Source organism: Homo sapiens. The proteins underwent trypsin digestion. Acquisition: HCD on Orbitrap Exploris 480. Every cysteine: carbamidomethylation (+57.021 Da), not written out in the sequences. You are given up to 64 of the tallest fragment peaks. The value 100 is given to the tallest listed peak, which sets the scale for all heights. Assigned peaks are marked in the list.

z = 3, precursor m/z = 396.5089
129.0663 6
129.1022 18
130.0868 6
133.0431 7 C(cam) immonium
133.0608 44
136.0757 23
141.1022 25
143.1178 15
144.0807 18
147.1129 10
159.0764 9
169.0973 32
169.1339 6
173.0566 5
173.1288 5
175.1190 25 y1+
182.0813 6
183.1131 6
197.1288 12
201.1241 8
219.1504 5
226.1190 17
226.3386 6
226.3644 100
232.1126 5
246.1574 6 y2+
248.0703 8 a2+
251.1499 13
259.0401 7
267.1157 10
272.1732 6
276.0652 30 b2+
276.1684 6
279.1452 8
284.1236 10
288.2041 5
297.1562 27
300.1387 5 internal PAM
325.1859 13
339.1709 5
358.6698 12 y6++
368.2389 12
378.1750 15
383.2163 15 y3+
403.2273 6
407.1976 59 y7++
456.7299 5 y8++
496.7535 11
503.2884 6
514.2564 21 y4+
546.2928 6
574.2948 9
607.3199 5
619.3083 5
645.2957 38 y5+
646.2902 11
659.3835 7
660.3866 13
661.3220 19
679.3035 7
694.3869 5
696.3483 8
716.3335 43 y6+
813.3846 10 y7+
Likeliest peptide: DCVPAMMHAR (99%)
Modified residues: only the fixed ones
Calculated monoisotopic mass: 1186.5046 Da
Matched intensity: 31%
Backbone bonds with an ion: 8 of 9
Precursor neutral mass: 1186.505 Da
Stretches of unproven order: D1-C2